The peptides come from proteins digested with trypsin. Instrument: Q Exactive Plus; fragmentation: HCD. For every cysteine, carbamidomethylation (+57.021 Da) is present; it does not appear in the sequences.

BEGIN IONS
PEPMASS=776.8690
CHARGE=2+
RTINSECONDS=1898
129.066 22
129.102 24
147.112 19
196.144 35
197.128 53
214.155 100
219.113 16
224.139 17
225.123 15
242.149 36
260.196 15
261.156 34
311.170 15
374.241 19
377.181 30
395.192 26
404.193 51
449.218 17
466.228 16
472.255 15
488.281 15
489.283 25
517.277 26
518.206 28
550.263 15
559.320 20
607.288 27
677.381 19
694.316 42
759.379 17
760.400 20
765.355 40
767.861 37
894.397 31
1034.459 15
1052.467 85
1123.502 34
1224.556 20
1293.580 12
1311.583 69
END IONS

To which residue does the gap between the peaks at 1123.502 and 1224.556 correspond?
Peak-to-peak difference 101.054; matches threonine (T), residue mass 101.048.

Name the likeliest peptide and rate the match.
#1 QISTAGTEASGTGNMK [0.99]

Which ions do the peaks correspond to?
147.112: y1, 449.218: y4, 550.263: y5, 607.288: y6, 694.316: y7, 765.355: y8, 894.397: y9, 1052.467: y11, 1123.502: y12, 1224.556: y13, 1311.583: y14, 242.149: b2, 129.102: y1-H2O, 1034.459: y11-H2O, 1293.580: y14-H2O, 224.139: b2-H2O, 225.123: b2-NH3, 311.170: b3-H2O, 214.155: a2, 767.861: parent-H2O++, 129.066: int AG

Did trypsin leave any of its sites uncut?
Zero.